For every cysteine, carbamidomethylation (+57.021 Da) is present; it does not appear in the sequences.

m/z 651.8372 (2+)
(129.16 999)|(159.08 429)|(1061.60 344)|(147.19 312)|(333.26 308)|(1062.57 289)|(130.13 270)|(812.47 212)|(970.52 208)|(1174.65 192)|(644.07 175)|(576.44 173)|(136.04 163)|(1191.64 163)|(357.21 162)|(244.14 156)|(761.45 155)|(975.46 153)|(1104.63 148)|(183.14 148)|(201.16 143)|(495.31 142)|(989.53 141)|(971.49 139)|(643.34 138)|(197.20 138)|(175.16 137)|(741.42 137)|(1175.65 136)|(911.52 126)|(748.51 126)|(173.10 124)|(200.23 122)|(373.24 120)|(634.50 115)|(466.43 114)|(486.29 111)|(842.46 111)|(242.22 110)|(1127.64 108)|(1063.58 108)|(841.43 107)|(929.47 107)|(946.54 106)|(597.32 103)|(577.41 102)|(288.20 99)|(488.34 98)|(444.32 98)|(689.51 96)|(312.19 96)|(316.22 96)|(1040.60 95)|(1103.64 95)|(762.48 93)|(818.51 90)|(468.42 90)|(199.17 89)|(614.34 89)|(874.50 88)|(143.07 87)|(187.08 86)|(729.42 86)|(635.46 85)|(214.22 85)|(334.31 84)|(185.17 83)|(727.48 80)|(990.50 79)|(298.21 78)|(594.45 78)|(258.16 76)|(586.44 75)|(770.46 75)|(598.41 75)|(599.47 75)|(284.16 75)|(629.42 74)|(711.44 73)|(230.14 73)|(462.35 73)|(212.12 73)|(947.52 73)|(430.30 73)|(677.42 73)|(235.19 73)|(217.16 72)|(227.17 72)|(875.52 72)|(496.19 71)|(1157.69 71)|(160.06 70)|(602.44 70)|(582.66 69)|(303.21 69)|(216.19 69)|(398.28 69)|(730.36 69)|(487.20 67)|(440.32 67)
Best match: KIDQEINEWK
Certainty: 99%
Mass error: -1.3 ppm
Explained intensity: 41%
Measured neutral mass: 1301.660 Da
Residues the ladder does not order: none
Identified fragments: 129.16 -> y1-H2O+, 147.19 -> y1+, 159.08 -> W immonium, 214.22 -> a2+, 242.22 -> b2+, 316.22 -> y2-NH3+, 333.26 -> y2+, 357.21 -> b3+, 444.32 -> y3-H2O+, 462.35 -> y3+, 576.44 -> y4+, 586.44 -> a5+, 597.32 -> b5-NH3+, 614.34 -> b5+, 689.51 -> y5+, 727.48 -> b6+, 818.51 -> y6+, 841.43 -> b7+, 929.47 -> y7-NH3+, 946.54 -> y7+, 947.52 -> y7+ isotope, 970.52 -> b8+, 971.49 -> b8+ isotope, 1061.60 -> y8+, 1062.57 -> y8+ isotope, 1157.69 -> y9-NH3+, 1174.65 -> y9+, 1175.65 -> y9+ isotope

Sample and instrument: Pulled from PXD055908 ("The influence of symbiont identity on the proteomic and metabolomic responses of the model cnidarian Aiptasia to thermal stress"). Organism(s): Exaiptasia diaphana. Sample details: material: host tissue fraction (symbionts removed). Digestion protease: trypsin. Fragmentation was carried out by HCD, with Orbitrap Fusion Lumos as the instrument. Fragment m/z values are accurate only to about 0.5.